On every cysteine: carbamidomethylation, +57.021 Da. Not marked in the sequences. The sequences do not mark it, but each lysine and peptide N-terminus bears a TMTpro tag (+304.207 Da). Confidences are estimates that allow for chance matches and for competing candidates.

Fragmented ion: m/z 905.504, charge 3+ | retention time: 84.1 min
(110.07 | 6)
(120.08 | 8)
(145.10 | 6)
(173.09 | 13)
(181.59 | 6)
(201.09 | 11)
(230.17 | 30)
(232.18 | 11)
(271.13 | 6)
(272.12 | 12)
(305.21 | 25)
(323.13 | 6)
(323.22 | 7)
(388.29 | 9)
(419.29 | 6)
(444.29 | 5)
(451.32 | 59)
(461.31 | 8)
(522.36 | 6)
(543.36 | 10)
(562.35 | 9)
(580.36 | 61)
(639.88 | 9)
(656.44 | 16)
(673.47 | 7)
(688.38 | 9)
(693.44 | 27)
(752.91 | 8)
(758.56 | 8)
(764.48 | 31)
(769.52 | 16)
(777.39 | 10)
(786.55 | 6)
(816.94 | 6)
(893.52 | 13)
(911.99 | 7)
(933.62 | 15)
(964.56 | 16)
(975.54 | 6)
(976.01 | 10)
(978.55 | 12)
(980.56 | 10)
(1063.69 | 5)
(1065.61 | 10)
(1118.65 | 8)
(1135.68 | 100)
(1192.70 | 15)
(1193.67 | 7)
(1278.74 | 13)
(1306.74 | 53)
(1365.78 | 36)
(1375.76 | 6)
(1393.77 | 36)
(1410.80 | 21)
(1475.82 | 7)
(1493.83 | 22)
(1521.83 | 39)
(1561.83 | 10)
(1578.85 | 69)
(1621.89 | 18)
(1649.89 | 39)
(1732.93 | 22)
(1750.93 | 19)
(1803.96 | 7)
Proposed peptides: {"RVLLFSDGNSQGATAEAIEK": "99%"}
Modified residues: only the fixed ones
Calculated monoisotopic mass: 2713.4896 Da
Intensity explained: 83%
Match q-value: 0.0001
Organism: Mus musculus
Order not shown by the fragments: V2-L3, S6-D7
Explained peaks:
- 120.08: Imm-F
- 145.10: int. AT-CO
- 173.09: int. AT
- 201.09: int. AE
- 272.12: int. AEA
- 305.21: tag ion
- 451.32: y1+
- 461.31: b1+
- 543.36: b2-NH3+
- 562.35: y2-H2O+
- 580.36: y2+
- 656.44: b3-NH3+
- 673.47: b3+
- 688.38: b10-H2O++
- 693.44: y3+
- 752.91: b11-NH3++
- 758.56: a4+
- 764.48: y4+
- 769.52: b4-NH3+
- 786.55: b4+
- 816.94: b13-NH3++
- 893.52: y5+
- 933.62: b5+
- 964.56: y6+
- 976.01: b16++
- 1065.61: y7+
- 1118.65: b7-NH3+
- 1135.68: b7+
- 1192.70: b8+
- 1193.67: y9+
- 1278.74: a9+
- 1306.74: b9+
- 1365.78: a10+
- 1375.76: b10-H2O+
- 1393.77: b10+
- 1493.83: a11+
- 1521.83: b11+
- 1561.83: b12-NH3+
- 1578.85: b12+
- 1621.89: a13+
- 1649.89: b13+
- 1732.93: b14-H2O+
- 1750.93: b14+
- 1803.96: b15-H2O+

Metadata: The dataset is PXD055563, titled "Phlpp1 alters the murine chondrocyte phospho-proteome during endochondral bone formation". Material from Mus musculus was analysed. Protein digestion was performed with trypsin. Acquisition instrument: Orbitrap Fusion Lumos.